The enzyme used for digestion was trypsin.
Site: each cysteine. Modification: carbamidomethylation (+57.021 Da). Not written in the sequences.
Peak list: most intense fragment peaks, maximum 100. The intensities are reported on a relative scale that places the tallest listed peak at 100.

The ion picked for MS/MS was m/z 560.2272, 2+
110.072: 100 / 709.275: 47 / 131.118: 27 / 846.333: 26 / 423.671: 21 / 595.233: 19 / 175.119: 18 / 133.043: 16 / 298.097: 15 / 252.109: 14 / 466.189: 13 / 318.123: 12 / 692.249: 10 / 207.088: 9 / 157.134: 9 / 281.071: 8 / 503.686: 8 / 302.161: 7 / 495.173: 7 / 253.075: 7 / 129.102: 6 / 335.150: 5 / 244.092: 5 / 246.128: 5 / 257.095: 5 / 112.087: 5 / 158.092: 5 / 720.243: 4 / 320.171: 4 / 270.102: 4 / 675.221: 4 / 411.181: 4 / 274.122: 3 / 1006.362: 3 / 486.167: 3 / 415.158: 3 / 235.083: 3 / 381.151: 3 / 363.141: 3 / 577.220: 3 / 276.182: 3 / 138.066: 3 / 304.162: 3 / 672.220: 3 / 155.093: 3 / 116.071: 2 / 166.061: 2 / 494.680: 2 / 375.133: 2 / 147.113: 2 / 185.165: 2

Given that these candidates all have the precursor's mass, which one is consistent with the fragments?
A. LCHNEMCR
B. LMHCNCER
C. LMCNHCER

Option A, LCHNEMCR. Per candidate, the matched b and y ions number 11 for A, 4 for B and 4 for C.

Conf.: firm
Fragment ions: 110.072 = H immonium, 112.087 = R-NH3 immonium, 133.043 = C(cam) immonium, 158.092 = y1-NH3, 175.119 = y1, 244.092 = int NE, 246.128 = a2, 252.109 = int HN, 270.102 = int CH-CO, 274.122 = b2, 298.097 = int CH, 318.123 = y2-NH3, 335.150 = y2, 363.141 = int HNE-H2O, 375.133 = int NEM, 381.151 = int HNE, 411.181 = b3, 415.158 = y6-NH3++, 423.671 = y6++, 466.189 = y3, 494.680 = y7-H2O++, 495.173 = y7-NH3++, 503.686 = y7++, 577.220 = y4-H2O, 595.233 = y4, 692.249 = y5-NH3, 709.275 = y5, 846.333 = y6, 1006.362 = y7